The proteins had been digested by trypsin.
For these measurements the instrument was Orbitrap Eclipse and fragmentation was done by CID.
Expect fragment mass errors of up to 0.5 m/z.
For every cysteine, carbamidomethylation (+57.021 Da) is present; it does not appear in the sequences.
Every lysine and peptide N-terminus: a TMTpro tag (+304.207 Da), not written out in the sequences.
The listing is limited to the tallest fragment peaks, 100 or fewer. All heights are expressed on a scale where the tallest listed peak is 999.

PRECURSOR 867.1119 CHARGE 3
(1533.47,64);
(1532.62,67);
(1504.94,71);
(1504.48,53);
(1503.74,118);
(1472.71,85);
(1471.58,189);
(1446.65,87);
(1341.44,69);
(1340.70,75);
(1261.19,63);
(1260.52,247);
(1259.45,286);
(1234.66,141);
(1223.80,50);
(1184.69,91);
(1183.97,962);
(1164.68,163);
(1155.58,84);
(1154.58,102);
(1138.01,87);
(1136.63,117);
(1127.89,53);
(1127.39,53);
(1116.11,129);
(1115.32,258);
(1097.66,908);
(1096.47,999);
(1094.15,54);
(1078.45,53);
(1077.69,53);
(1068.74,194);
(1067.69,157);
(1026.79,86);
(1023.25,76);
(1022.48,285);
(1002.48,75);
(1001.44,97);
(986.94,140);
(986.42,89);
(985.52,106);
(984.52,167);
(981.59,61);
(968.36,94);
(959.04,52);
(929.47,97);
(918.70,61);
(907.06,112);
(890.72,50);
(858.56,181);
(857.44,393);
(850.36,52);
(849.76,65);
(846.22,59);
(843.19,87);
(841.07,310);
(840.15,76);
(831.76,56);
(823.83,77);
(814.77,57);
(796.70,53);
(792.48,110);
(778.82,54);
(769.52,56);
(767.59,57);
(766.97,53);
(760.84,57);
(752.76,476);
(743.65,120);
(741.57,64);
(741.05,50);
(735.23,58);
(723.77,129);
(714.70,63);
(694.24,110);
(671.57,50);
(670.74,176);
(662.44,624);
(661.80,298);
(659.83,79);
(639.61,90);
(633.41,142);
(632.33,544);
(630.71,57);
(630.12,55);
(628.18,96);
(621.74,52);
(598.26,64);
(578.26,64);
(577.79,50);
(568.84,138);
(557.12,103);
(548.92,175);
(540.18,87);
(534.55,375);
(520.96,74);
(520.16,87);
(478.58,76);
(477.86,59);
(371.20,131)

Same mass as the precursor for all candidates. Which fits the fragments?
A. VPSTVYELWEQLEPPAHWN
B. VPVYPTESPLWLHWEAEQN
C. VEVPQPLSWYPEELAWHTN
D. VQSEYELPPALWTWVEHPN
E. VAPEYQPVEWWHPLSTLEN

C
Matched fragment ions of the b and y series: 2 for A, 2 for B, 20 for C, 4 for D and 3 for E.

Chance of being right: 99%
Assignments: 371.20 -> y3, 534.55 -> b7++ or b11+++, 548.92 -> y9++, 557.12 -> y4, 628.18 -> y5, 632.33 -> b3, 633.41 -> b3 isotope, 661.80 -> b9-H2O++, 670.74 -> b9++, 723.77 -> y11++, 752.76 -> b10++, 766.97 -> y12++, 857.44 -> b5, 858.56 -> b5 isotope, 984.52 -> y16++, 986.94 -> b14++, 1022.48 -> b15++, 1067.69 -> b7, 1096.47 -> y9, 1115.32 -> b16++, 1136.63 -> b8-H2O, 1154.58 -> b8, 1155.58 -> b8 isotope, 1183.97 -> b17++, 1259.45 -> y10, 1260.52 -> y10 isotope, 1340.70 -> b9, 1503.74 -> b10, 1532.62 -> y12, 1533.47 -> y12 isotope